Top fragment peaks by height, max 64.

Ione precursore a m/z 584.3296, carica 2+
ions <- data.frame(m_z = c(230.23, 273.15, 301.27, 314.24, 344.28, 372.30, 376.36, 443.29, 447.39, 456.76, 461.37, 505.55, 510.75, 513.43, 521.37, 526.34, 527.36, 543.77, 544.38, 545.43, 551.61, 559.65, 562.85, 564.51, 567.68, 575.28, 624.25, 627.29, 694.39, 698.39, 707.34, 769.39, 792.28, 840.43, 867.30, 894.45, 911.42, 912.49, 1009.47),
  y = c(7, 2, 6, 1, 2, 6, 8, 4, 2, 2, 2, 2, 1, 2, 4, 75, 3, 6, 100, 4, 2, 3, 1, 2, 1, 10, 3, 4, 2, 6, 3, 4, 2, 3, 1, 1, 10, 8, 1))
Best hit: [+229.1629]-AAAT[+79.9663]PAK[+229.1629]
Posterior probability: 99%
PTMs: a TMT 6/10/11-plex tag on the N-terminus, phosphorylation on T4 and a TMT 6/10/11-plex tag on K7; Calculated mass: 1166.6466 Da; Error: -1.7 ppm; Bond coverage: 6 of 6; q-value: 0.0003; Protein's organism: Homo sapiens; Measured neutral mass: 1166.645 Da
Fragment annotation: 376.36 -> y1; 447.39 -> y2; 544.38 -> y3; 301.27 -> b1; 372.30 -> b2; 443.29 -> b3; 624.25 -> b4; 792.28 -> b6; 707.34 -> y4-H2O; 698.39 -> y5-H3PO4; 769.39 -> y6-H3PO4; 694.39 -> b6-H3PO4; 273.15 -> a1; 344.28 -> a2; 526.34 -> b4-H3PO4 or y3-H2O; 575.28 -> p-H2O++; 545.43 -> y3 isotope

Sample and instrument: The origin of the sample is Homo sapiens. Recorded for this sample: strain: HEK293T; material: cells; extract: phosphopeptide enrichment (Fe-NTA); fraction: 5. Cleaved with trypsin. Spectra from Orbitrap Fusion Lumos, fragmentation method CID. Fragment masses are of low resolution, good to about 0.5 m/z.